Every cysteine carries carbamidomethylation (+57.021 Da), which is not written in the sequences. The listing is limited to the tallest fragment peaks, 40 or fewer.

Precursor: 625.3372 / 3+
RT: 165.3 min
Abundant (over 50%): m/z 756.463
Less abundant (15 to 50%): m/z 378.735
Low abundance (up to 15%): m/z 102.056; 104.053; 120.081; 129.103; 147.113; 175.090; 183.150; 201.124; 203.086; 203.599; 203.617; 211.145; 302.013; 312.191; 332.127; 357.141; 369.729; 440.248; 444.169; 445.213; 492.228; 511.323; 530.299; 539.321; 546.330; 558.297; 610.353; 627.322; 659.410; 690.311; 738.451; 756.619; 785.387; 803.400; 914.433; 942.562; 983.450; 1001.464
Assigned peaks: 102.056 [imm E], 104.053 [imm M], 129.103 [y1-H2O], 147.113 [y1], 175.090 [a2], 183.150 [internal PL-CO], 201.124 [y2-NH3], 203.086 [b2], 211.145 [internal PL], 312.191 [internal PLT], 332.127 [b3], 369.729 [y7-H2O++], 378.735 [y7++], 440.248 [internal PLTQ], 445.213 [b4], 530.299 [a5], 539.321 [internal PLTQV], 546.330 [y5], 558.297 [b5], 610.353 [internal PLTQVA], 627.322 [b6-H2O], 659.410 [y6], 738.451 [y7-H2O], 756.463 [y7], 785.387 [b8-H2O], 803.400 [b8], 914.433 [b9-H2O], 942.562 [y9], 1001.464 [b10-H2O]
First choice: MAEILSGTESVPLTQVAK
Confidence: very strong
Formula: C81H140N20O28S
Intensity explained: 87%
Cleavages seen: 10 of 17
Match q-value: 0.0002
Protein's organism: Homo sapiens
Precursor neutral mass: 1872.990 Da
Order not fixed by the main ion series: M1-A2, S6-T8, S10-V11, T14-A17

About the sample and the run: Organism(s): Homo sapiens. The sample: run type: pooled QC; method: Q Exactive HF-X, label-free data-dependent acquisition, unfractionated. Protein digestion was performed with trypsin. The spectra were recorded with HCD fragmentation.